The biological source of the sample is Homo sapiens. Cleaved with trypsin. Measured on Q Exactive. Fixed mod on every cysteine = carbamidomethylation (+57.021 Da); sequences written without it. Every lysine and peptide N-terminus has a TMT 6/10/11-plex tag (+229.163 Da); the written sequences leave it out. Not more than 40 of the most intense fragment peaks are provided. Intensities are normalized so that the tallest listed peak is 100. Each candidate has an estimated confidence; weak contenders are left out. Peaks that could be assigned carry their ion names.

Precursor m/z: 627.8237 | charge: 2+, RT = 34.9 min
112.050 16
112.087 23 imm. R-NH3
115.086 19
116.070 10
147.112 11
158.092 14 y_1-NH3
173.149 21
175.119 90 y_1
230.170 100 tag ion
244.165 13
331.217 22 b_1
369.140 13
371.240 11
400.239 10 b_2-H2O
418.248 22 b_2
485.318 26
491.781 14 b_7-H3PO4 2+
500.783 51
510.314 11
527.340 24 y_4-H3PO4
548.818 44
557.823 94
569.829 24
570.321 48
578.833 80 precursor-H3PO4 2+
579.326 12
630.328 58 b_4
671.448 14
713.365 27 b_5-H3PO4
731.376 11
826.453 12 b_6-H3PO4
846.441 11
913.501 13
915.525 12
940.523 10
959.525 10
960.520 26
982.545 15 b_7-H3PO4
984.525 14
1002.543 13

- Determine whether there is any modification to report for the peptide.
  Yes. What should be reported: phosphorylation on T5.

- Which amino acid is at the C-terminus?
  Residue: arginine (R).

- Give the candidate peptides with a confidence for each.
  TSPDT[+79.9663]LRR
Confidence: 99%

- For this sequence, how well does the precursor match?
  The deviation from the calculated m/z of 627.8239 is -0.3 ppm.

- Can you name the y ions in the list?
  y1.